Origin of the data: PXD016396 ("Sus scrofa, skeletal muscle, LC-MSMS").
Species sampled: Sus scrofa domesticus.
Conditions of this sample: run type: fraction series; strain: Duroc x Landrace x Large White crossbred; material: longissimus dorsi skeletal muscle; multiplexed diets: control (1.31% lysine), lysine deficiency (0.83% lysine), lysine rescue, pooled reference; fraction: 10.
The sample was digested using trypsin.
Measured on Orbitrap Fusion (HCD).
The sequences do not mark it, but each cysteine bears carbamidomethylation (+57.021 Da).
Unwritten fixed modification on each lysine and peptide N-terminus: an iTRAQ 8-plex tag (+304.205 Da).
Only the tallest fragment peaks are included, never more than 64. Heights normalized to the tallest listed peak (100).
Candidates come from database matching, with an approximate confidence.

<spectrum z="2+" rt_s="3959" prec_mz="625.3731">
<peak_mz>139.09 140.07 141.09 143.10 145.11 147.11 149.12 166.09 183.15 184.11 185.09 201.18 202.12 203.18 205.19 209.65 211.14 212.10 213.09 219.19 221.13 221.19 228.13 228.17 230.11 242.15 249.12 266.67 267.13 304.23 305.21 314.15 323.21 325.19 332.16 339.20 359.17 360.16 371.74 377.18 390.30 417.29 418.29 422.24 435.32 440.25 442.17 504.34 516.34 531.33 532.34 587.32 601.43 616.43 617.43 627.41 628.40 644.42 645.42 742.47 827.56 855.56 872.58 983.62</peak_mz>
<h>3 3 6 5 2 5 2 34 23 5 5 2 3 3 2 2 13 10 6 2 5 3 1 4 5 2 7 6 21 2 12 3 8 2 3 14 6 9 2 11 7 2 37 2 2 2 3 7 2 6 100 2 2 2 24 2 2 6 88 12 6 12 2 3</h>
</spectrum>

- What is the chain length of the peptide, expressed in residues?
  8 amino acid residues.

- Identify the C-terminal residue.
  The residue is phenylalanine (F).

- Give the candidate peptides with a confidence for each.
  INLPIQTF
Reliability: 0.99
Alternatives: none close

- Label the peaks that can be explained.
  166.09 [y1] | 183.15 [internal LP-CO] | 202.12 [internal QT-CO] | 211.14 [internal LP] | 212.10 [internal QT-H2O] | 228.13 [internal NL] | 230.11 [internal QT] | 242.15 [internal IQ] | 249.12 [y2-H2O] | 267.13 [y2] | 325.19 [internal NLP] | 339.20 [internal PIQ] | 377.18 [y3-H2O] | 390.30 [a1] | 418.29 [b1] | 440.25 [internal PIQT] | 504.34 [a2] | 532.34 [b2] | 587.32 [y5-H2O] | 617.43 [a3] | 627.41 [b3-H2O] | 628.40 [b3-NH3] | 645.42 [b3] | 742.47 [b4] | 827.56 [a5] | 855.56 [b5] | 983.62 [b6]